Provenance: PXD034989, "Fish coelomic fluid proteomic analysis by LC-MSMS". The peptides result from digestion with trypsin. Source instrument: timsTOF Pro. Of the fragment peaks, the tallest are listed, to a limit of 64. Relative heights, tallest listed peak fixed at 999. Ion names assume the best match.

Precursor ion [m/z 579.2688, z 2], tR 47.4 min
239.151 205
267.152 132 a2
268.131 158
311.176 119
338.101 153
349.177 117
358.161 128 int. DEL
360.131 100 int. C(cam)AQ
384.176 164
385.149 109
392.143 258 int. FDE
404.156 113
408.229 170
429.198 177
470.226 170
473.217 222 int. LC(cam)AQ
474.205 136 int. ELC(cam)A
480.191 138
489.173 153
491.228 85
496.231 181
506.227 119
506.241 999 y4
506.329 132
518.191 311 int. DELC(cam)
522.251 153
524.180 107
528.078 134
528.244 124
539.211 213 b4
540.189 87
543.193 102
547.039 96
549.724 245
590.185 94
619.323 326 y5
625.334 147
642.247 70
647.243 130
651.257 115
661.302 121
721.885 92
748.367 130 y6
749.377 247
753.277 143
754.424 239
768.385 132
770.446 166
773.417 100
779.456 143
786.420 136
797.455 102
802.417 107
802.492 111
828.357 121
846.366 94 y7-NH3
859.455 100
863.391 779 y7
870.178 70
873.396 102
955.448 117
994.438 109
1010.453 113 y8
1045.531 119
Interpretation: FFDELC(cam)AQK [firm, 99%]
Mods: carbamidomethylation on C6; Explained intensity: 37%; Bonds covered: 5 of 8; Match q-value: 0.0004; Precursor neutral mass: 1156.523 Da; Order not fixed by the main ion series: C6-K9